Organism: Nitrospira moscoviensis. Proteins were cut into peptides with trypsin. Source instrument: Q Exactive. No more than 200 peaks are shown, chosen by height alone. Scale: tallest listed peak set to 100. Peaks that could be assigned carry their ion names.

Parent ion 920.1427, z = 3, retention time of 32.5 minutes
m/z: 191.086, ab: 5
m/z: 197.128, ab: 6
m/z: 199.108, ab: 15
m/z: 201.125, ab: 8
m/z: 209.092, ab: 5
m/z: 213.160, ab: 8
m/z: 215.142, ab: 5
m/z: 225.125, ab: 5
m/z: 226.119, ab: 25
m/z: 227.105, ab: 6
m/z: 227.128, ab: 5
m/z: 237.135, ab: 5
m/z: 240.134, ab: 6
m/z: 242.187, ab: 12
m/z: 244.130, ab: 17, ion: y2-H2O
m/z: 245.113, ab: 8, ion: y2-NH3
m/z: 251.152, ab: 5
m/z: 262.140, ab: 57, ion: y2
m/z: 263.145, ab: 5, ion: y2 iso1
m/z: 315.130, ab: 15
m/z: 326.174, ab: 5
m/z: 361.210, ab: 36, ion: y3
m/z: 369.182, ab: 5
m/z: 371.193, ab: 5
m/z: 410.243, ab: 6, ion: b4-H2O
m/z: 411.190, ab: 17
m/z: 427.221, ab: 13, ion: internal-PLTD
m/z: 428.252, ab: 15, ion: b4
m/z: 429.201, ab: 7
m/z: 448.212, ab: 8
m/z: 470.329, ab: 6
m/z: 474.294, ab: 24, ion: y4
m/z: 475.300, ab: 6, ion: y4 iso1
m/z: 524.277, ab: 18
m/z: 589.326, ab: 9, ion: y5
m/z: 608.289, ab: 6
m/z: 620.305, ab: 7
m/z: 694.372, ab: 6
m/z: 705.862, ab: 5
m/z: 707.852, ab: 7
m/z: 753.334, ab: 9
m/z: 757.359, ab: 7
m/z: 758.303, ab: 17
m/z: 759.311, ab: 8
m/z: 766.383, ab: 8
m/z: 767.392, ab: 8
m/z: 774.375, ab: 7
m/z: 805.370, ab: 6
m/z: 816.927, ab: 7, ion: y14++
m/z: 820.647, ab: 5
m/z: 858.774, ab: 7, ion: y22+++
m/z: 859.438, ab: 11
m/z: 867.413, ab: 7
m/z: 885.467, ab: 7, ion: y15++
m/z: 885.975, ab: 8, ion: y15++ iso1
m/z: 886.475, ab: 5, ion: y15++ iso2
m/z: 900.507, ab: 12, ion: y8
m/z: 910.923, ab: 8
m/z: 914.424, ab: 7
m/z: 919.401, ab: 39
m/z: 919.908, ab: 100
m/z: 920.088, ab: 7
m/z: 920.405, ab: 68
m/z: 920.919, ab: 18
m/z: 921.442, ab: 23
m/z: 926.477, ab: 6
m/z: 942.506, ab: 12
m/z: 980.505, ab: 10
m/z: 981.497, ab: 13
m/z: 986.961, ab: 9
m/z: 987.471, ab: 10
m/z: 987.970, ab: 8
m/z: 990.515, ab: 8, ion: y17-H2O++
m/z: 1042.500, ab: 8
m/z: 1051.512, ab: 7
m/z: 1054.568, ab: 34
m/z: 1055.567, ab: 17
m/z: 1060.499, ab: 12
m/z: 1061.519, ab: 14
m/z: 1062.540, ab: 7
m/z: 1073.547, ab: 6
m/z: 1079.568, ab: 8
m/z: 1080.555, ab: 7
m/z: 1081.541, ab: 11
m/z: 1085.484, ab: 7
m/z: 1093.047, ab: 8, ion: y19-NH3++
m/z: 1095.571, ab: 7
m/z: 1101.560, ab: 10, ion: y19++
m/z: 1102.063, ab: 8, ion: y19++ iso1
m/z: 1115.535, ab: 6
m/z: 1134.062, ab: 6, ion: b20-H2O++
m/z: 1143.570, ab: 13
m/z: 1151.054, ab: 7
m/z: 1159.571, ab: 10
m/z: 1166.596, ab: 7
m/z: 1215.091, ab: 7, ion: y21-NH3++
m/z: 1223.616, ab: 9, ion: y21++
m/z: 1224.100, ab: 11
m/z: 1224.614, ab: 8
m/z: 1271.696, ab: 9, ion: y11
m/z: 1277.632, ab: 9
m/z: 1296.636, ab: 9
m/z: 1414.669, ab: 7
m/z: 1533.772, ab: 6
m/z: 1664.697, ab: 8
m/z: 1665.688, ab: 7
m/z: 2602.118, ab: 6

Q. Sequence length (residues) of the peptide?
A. Its length is 24 residues.

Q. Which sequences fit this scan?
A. ALKDEGFDIHVFDRNTPLTDIVDK - secure